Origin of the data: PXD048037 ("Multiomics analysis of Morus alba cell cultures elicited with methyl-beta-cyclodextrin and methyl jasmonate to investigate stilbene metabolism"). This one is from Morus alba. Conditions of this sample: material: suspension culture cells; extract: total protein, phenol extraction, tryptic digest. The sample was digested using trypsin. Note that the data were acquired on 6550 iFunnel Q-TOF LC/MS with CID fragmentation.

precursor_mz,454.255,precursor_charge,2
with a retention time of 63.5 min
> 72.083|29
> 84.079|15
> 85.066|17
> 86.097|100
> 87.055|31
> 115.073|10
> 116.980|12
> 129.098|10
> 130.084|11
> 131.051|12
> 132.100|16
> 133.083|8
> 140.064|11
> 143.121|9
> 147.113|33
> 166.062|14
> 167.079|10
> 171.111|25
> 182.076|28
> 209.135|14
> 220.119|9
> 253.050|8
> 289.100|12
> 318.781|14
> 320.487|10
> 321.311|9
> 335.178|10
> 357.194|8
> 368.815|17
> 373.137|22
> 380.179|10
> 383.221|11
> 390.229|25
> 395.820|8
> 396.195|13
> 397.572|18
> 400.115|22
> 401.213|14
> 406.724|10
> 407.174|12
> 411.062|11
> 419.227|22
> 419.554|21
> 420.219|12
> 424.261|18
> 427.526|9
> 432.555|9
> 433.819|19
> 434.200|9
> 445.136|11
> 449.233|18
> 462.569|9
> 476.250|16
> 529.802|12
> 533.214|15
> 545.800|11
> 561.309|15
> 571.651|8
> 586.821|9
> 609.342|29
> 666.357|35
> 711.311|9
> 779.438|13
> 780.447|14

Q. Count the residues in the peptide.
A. The peptide has 8 residues.

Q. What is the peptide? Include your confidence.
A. GALGWYLK
Posterior probability: 95%

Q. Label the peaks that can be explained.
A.
86.10,imm. L/I
130.08,y1-NH3
147.11,y1
357.19,int. LGW
390.23,y6++
407.17,int. GWY
609.34,y4
666.36,y5
779.44,y6
780.45,y6 isotope

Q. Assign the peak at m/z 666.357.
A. The ion y5 gives the peak at m/z 666.357; it corresponds to the last 5 residues (GWYLK), charge 1+.

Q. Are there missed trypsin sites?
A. Zero missed sites.